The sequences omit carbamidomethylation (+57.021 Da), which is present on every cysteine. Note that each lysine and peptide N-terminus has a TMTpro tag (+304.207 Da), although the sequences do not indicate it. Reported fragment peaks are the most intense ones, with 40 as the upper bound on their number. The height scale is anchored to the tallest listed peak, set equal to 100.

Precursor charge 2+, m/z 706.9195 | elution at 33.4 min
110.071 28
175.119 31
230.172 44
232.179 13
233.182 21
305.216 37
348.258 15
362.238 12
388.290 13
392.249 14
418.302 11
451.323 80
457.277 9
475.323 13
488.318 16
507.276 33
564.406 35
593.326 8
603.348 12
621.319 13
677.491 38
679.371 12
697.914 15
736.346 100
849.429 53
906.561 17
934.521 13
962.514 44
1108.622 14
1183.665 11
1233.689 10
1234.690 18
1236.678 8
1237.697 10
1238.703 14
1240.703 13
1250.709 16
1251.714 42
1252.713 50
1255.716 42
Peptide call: SDNDLLK - confident
PTMs: only the fixed ones
Calculated mass: 1411.8168 Da
Precursor error: +5.4 ppm
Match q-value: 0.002
Protein: SWI/SNF-related matrix-associated actin-dependent regulator of chromatin subfamily A containing DEAD/H box 1 (SMARCAD1, Q9H4L7)
Residues: 173-179
Observed mass: 1411.824 Da
Order not shown by the fragments: none
Annotated peaks: 451.323: y1, 564.406: y2, 677.491: y3, 906.561: y5, 392.249: b1, 507.276: b2, 621.319: b3, 736.346: b4, 849.429: b5, 962.514: b6, 593.326: a3, 934.521: a6, 697.914: parent-H2O++, 305.216: tag ion

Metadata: Sample: Homo sapiens. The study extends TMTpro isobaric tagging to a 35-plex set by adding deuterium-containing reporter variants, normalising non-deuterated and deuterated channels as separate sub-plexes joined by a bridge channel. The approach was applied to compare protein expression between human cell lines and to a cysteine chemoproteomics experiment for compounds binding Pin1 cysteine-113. Recorded for this sample: material: cells. enzyme=trypsin. Fragmented using HCD.